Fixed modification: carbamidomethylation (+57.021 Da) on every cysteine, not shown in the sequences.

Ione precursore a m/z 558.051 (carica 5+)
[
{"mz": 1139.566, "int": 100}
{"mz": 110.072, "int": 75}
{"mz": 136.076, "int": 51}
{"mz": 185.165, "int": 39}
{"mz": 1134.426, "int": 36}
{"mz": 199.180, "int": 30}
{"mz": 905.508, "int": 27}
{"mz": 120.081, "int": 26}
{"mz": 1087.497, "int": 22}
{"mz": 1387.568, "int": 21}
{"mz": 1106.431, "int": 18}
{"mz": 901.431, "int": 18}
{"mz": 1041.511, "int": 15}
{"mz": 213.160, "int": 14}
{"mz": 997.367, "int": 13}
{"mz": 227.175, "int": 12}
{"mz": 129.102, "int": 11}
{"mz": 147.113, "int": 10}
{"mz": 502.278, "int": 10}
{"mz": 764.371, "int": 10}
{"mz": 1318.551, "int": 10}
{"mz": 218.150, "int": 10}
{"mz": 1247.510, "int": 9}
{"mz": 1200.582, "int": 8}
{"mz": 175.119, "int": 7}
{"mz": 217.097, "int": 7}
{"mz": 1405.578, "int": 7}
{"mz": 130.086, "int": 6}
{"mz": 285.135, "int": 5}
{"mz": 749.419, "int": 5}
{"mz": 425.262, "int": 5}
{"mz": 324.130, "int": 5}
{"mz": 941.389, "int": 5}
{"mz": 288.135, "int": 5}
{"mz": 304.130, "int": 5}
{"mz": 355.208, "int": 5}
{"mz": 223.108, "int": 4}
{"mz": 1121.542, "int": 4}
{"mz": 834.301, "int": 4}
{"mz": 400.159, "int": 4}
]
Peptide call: EGYDHSYYHIASYIGEHFDFHAK
Reliability: 90%
Close rivals: -
Chemical formula: C130H168N32O38 | Monoisotopic mass: 2785.2197 Da | Share of listed intensity explained: 52% | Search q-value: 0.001 | Observed mass: 2785.219 Da
What each peak is:
110.07  immonium H
120.08  immonium F
129.10  y1-H2O
130.09  y1-NH3
136.08  immonium Y
147.11  y1
218.15  y2
285.14  int HF
324.13  int GEH
355.21  y3
400.16  int HFD
502.28  y4
764.37  y6
834.30  b7-H2O
901.43  y7
997.37  b8-H2O
1087.50  y9
1134.43  b9-H2O
1200.58  y10
1247.51  b10-H2O
1318.55  b11-H2O
1405.58  b12-H2O

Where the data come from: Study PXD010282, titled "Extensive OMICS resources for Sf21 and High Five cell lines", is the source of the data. The study covers Spodoptera frugiperda and Trichoplusia ni. Sample details: strain: Sf21; material: cells; extract: tryptic peptides, high pH reversed-phase prefractionated; method: MaxQuant Andromeda peak list, HCD FTMS. Digestion of the proteins employed trypsin. Fragment m/z values are singly charged equivalents where a charge could be assigned, and as recorded otherwise.